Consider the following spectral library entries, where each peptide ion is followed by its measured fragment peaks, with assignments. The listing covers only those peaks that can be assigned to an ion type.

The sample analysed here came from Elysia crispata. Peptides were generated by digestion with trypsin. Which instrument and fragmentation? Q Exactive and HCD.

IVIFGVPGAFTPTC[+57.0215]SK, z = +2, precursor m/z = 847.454
120.0809|22 "immonium F"
129.1021|7 "y1-H2O"
181.0968|5 "internal TP-H2O"
185.1647|27 "a2"
199.1077|5 "internal TP"
205.0966|6 "internal FG"
213.1595|44 "b2"
226.1182|9 "internal PGA"
233.1648|10 "internal IF-CO"
261.1601|13 "internal IF"
304.1650|17 "internal FGV"
318.1809|28 "internal IFG"
326.2435|8 "b3"
394.1779|7 "y3"
417.2495|41 "internal VIFG"
456.2252|7 "y8 2+"
474.2370|7 "internal PGAFT"
495.2265|6 "y4"
502.3391|5 "a5"
530.3331|9 "b5"
574.2664|6 "y5-H2O"
592.2753|73 "y5"
693.3204|14 "y6"
840.3945|5 "y7"
911.4345|5 "y8"
968.4515|9 "y9"
1047.4851|13 "y10-H2O"
1065.5027|100 "y10"
1221.5916|8 "y12"
1368.6677|5 "y13"
Est. probability: 0.99

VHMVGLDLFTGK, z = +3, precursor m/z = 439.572
110.0716|20 "immonium H"
120.0810|100 "immonium F"
129.1026|30 "y1-H2O"
130.0863|21 "y1-NH3"
147.1133|25 "y1"
186.1240|11 "y2-H2O"
201.1233|20 "internal LD-CO"
204.1347|40 "y2"
229.1185|13 "internal LD"
237.1334|44 "b2"
269.1077|8 "internal HM"
305.1811|52 "y3"
368.1772|40 "b3"
452.2506|40 "y4"
467.2448|11 "b4"
524.2636|24 "b5"
565.3329|10 "y5"
Est. probability: 0.99